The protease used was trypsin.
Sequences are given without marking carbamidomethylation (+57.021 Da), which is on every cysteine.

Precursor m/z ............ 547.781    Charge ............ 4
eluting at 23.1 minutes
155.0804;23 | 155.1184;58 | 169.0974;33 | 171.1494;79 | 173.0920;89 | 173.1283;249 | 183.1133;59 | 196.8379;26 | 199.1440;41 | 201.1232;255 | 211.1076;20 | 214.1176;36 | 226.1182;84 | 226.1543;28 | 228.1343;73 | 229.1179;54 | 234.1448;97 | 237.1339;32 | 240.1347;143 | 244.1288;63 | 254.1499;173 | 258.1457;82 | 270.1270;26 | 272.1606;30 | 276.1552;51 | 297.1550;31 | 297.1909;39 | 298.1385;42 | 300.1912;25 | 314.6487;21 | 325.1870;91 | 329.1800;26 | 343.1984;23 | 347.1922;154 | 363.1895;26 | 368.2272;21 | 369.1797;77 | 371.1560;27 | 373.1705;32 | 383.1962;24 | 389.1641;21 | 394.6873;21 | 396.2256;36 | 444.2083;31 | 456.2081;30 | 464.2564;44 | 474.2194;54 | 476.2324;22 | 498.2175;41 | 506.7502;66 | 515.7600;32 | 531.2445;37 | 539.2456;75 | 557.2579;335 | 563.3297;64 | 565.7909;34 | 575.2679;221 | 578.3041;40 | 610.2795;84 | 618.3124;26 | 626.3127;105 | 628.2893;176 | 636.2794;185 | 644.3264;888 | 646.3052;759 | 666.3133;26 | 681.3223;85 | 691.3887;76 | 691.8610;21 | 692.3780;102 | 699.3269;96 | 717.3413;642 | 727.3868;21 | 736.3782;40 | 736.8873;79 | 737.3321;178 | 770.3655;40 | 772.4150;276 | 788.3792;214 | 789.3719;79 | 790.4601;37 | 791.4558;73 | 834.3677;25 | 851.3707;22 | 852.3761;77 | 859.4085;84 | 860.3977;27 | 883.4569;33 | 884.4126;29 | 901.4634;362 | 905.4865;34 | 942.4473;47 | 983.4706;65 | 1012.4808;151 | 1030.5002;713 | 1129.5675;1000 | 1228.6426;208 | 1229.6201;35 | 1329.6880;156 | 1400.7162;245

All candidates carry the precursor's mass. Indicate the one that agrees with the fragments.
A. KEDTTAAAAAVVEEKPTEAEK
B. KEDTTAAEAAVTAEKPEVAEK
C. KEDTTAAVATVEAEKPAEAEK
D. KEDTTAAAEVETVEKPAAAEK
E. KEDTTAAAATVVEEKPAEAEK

E: KEDTTAAAATVVEEKPAEAEK. Matched ions (b and y): 18 for A, 12 for B, 15 for C, 15 for D and 23 for E.

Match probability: 0.99
Labelled peaks: internal TA-H2O (155.08); internal PA (169.10); internal VV-CO (171.15); internal TA (173.09); internal TV-CO (173.13); internal TV-H2O (183.11); internal VV (199.14); internal TV (201.12); internal VE-H2O (211.11); internal AAA (214.12); internal TAA-H2O (226.12); internal KP (226.15); internal VE (229.12); b2-H2O+ (240.13); internal TAA (244.13); internal ATV-H2O (254.15); b2+ (258.15); internal ATV (272.16); y2+ (276.16); internal KPA (297.19); internal PAE (298.14); internal TVV (300.19); b6-H2O++ (314.65); y3-H2O+ (329.18); internal AATV (343.20); y3+ (347.19); internal PAEA (369.18); b3+ (373.17); internal DTTA (389.16); b8++ (394.69); b4-H2O+ (456.21); b4+ (474.22); y4+ (476.23); internal PAEAE (498.22); y9-H2O++ (506.75); y9++ (515.76); b5-H2O+ (557.26); b5+ (575.27); a6+ (618.31); y6-H2O+ (626.31); b6-H2O+ (628.29); y6+ (644.33); b6+ (646.31); b20+++ (681.32); y13-H2O++ (691.86); b7-H2O+ (699.33); b7+ (717.34); y14-H2O++ (727.39); y14++ (736.38); b8-H2O+ (770.37); y7+ (772.42); b8+ (788.38); b9+ (859.41); y8-H2O+ (883.46); y8+ (901.46); b10-H2O+ (942.45); y9-H2O+ (1012.48); y9+ (1030.50); y10+ (1129.57); y11+ (1228.64); y12+ (1329.69); y13+ (1400.72)
Probable co-eluting peptide: LNVHVQVNTSGEESK (3+, m/z 547.61): b2+ (228.13); y2+ (234.14); y3+ (363.19); b5+ (563.33); y6+ (636.28); b6+ (691.39); y7+ (737.33); b7+ (790.46); y8+ (851.37)